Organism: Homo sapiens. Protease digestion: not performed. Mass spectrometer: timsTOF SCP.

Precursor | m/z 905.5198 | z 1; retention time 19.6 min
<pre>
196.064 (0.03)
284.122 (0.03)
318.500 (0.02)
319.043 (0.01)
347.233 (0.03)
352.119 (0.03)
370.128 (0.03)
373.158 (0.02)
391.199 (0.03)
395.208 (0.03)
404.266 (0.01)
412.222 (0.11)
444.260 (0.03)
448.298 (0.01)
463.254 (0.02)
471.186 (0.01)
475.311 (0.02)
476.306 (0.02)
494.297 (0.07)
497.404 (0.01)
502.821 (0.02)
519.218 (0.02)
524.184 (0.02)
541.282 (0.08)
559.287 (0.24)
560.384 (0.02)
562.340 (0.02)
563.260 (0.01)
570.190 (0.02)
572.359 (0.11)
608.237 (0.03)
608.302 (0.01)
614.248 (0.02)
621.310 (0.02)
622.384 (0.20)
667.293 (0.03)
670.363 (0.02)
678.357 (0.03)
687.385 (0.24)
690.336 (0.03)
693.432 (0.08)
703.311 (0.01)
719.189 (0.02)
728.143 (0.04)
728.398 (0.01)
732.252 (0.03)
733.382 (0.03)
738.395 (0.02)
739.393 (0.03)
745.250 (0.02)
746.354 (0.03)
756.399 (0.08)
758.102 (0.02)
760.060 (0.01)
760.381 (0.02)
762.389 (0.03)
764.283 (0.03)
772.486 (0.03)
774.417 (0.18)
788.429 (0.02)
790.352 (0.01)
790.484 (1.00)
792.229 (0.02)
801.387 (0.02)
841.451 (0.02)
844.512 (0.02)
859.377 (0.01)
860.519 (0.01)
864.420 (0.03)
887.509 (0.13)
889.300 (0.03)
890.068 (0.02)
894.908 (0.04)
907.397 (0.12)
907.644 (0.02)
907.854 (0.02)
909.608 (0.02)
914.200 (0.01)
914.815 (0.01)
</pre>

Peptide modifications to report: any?
The answer is no.

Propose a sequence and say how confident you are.
DPAKFKSI (confidence 0.99)

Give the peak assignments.
y(3) (347.233) | y(4) (494.297) | y(5) (622.384) | y(6) (693.432) | y(7) (790.484) | b(3) (284.122) | b(4) (412.222) | b(5) (559.287) | b(6) (687.385) | b(7) (774.417) | y(7)-H2O (772.486) | b(5)-H2O (541.282) | b(6)-NH3 (670.363) | b(7)-H2O (756.399) | p-H2O (887.509) | KFK internal (404.266) | PAKF internal (444.260) | AKFK internal (475.311) | PAKFK internal (572.359)

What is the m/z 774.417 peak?
The m/z 774.417 peak is b(7), meaning the first 7 residues (DPAKFKS), charge 1+.

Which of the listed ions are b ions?
b3, b4, b5, b6 and b7.

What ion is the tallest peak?
The ion at m/z 790.484 is y(7), corresponding to the last 7 residues (PAKFKSI), charge 1+.